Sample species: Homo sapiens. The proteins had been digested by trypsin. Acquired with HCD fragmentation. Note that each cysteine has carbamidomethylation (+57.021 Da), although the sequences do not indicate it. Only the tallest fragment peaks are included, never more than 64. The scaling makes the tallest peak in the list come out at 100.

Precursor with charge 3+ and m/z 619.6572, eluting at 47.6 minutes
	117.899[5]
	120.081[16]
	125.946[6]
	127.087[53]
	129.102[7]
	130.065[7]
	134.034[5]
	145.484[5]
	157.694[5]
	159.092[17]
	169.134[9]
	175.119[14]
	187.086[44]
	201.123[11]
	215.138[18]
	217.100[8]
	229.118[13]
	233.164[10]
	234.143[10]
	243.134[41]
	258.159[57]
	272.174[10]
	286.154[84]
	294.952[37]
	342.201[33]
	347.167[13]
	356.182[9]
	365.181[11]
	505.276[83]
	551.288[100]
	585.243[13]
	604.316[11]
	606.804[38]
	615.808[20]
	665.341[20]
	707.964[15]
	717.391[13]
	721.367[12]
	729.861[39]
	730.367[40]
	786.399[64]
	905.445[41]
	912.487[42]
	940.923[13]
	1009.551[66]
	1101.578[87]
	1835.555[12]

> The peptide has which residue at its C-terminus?
Arginine (R).

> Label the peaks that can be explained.
y1 +R at 175.119, y3 +GD at 347.167, y5 +KE at 604.316, y6 +L at 717.391, y8 +GM at 905.445, y10 +PV at 1101.578, y10^2+ at 551.288, y11^2+ +E at 615.808, y12^2+ +V at 665.341, y13^2+ +E at 729.861, y14^2+ +L at 786.399, b2 +VW at 286.154, b9 at 1009.551, y11-H2O^2+ at 606.804, a2 at 258.159, internal-EV-CO at 201.123, internal-LE-CO at 215.138, internal-EV at 229.118, internal-LE at 243.134, internal-LEV at 342.201, imm W at 159.092, y13^2+ isotope at 730.367

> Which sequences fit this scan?
1) VWLEVEPVGMLKEGDR (confident, 99%)

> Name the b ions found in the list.
b2 and b9.

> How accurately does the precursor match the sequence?
Calculated m/z 619.6573 implies an error of -0.2 ppm.

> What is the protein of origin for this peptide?
Cell surface glycoprotein MUC18 (MCAM, P43121), residues 252 to 267.